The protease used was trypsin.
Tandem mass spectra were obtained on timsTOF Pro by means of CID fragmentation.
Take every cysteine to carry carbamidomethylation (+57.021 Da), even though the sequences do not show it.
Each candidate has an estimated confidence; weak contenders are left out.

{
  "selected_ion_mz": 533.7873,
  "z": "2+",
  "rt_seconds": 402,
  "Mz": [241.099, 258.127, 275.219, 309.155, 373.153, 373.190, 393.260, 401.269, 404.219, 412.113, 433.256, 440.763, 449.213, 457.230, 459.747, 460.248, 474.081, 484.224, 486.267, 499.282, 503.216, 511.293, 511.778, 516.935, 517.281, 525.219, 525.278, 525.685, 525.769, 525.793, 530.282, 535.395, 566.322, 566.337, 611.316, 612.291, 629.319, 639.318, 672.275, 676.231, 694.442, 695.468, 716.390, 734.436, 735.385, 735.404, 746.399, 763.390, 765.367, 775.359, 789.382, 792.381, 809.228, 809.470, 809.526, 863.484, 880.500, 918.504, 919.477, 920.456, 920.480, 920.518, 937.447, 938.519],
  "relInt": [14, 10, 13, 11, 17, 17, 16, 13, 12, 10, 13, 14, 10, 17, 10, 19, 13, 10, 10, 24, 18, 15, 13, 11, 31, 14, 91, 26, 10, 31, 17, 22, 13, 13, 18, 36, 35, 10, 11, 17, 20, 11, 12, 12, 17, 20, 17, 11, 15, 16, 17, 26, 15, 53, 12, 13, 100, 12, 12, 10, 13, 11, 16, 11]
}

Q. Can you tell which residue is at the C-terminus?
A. Lysine, symbol K.

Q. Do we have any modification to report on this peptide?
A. None to report.

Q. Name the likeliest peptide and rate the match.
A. WADKQYKK
Reliability: confident

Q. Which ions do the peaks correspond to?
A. y4 = 566.34; y5 = 694.44; y6 = 809.47; y7 = 880.50; b2 = 258.13; b3 = 373.15; b5 = 629.32; b6 = 792.38; b7 = 920.48; y7-NH3 = 863.48; b4-NH3 = 484.22; b5-NH3 = 612.29; b6-NH3 = 775.36; precursor-NH3++ = 525.28

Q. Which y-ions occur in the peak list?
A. y4, y5, y6 and y7.